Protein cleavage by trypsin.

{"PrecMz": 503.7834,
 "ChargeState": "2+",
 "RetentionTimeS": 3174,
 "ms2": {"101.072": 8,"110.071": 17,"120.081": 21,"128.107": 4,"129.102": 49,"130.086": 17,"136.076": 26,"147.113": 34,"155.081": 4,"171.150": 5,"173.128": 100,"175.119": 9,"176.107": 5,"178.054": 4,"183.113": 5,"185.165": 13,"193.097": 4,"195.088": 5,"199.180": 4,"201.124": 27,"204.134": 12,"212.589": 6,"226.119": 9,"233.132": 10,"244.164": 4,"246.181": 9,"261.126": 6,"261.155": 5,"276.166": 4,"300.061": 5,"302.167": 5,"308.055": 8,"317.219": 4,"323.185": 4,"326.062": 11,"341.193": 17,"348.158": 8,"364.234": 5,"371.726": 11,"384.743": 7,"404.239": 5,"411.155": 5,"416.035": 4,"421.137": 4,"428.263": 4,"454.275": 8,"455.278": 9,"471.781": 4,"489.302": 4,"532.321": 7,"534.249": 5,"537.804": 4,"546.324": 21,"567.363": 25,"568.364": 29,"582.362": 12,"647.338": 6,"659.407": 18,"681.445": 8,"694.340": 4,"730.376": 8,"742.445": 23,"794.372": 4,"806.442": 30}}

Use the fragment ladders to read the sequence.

The 2+ precursor ion, m/z 503.7834, has neutral mass 1005.552 Da.

y ions: C-terminus first, starting mass water plus a proton (19.018):
y1 147.113: +128.095 = K
y2 246.181: +99.068 = V
y3 317.219: +71.038 = A
y5 489.302: +172.083 = maybe A + T; order not shown
y6 546.324: +57.022 = G
y7 659.407: +113.083 = L/I
y8 806.442: +147.035 = M(+15.99)
The last y ion falls 200.12 short of MH+, which corresponds to maybe L/I + S, or T + V; order not shown

b ladder, starting at 1.007 for a proton, read from the N-terminus:
b2 201.124: +200.117 = maybe L/I + S, or T + V; order not shown
b3 348.158: +147.034 = M(+15.99)

Reading, N- to C-terminus: (200.117 Da)M(+15.99)LG(172.083 Da)AVK (unresolved stretches are given as masses). Mass does not tell L from I, so L stands for either.

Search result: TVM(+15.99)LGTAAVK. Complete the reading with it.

TV weighs 200.116, for the gap of 200.117.
TA weighs 172.085, for the gap of 172.083.
Calculated mass 1005.553 Da; observed 1005.552 Da.

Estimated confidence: 0.99
Fragment annotation:
mz,ion
147.113,y1
246.181,y2
317.219,y3
489.302,y5
546.324,y6
659.407,y7
806.442,y8
201.124,b2
348.158,b3
129.102,y1-H2O
130.086,y1-NH3
742.445,y8-CH4SO
183.113,b2-H2O
173.128,a2
471.781,parent-CH4SO++